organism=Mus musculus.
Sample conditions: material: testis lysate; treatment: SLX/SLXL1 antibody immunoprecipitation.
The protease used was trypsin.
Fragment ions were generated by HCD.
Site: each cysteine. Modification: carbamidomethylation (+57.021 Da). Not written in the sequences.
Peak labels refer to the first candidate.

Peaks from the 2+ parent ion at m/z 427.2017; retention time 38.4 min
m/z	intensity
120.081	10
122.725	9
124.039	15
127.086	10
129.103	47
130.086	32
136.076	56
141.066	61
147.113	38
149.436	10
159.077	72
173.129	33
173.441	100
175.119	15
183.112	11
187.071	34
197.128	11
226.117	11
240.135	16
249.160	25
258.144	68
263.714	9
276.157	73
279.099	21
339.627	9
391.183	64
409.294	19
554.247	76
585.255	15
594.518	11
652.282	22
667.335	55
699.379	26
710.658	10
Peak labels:
y4: 554.247
y2: 276.157
a2: 159.077
y2-H2O: 258.144
y3: 391.183
Imm-Y: 136.076
y5: 667.335
y1-H2O: 129.103
y1: 147.113
b2: 187.071
y1-NH3: 130.086
int. YD: 279.099
Candidate: GELYDEK (confidence 99%)
PTMs: none; Calculated mass: 852.3865 Da; Error: +2.7 ppm; Explained intensity: 58%; Backbone bonds with an ion: 5 of 6; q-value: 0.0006; Precursor neutral mass: 852.389 Da